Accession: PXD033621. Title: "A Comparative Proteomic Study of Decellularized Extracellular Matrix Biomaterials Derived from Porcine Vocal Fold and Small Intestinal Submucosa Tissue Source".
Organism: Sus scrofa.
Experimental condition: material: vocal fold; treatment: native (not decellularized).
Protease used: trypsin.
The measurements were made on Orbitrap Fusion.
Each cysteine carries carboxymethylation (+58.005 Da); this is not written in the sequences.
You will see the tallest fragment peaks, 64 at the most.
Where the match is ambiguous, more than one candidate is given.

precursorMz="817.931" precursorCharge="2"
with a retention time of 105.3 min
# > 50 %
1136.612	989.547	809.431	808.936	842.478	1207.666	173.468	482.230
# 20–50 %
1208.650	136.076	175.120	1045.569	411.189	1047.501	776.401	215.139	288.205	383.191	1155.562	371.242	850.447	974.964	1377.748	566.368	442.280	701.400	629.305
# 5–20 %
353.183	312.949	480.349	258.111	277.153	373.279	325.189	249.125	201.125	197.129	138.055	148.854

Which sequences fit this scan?
QEGLAFFGTELAPVR (confident, 99%)

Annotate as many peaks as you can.
175.120: y1 | 197.129: int(PV) | 258.111: b2 | 371.242: y3 | 411.189: b4-17 | 442.280: y4 | 482.230: b5-17 | 808.936: parent-18^2+ | 809.431: parent-18^2+ isotope | 842.478: y8 | 989.547: y9 | 1136.612: y10 | 1377.748: y13

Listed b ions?
b2.

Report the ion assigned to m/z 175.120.
That peak, m/z 175.120, is y1: the last residue (R), charge 1+.

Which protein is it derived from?
PBX homeobox interacting protein 1 (PBXIP1, A0A8D1LQX8), residues 640 to 654; the same sequence is also encoded elsewhere (other genes: 8).

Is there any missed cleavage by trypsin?
No missed sites.